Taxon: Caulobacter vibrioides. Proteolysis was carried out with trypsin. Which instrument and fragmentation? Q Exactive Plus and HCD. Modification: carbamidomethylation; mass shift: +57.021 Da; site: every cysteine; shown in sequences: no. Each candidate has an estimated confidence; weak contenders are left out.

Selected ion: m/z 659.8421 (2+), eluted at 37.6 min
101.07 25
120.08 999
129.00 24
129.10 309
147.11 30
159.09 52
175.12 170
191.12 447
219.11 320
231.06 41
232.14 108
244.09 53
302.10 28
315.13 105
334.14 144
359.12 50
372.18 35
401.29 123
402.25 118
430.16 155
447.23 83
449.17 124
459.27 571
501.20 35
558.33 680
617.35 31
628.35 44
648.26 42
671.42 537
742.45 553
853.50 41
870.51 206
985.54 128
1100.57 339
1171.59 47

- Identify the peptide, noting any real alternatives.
  FADDQAIVGGLGR
Match confidence: secure
Next best: none in contention

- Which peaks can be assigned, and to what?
  - y1, 175.12
- y2, 232.14
- y4, 402.25
- y5, 459.27
- y6, 558.33
- y7, 671.42
- y8, 742.45
- y9, 870.51
- y10, 985.54
- y11, 1100.57
- b2, 219.11
- b3, 334.14
- b4, 449.17
- b6, 648.26
- a2, 191.12
- DD internal, 231.06
- DQ internal, 244.09
- ADD internal, 302.10
- DQA internal, 315.13
- DDQ internal, 359.12
- ADDQ internal, 430.16
- Imm-Q, 101.07
- Imm-F, 120.08

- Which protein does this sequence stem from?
  Acetyl-coenzyme A carboxylase carboxyl transferase subunit alpha (accA, B8H2N7), residues 93 to 105.

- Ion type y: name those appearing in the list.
  y1, y2, y4, y5, y6, y7, y8, y9, y10 and y11.

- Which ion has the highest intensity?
  The ion Imm-F accounts for m/z 120.08: the immonium ion of phenylalanine.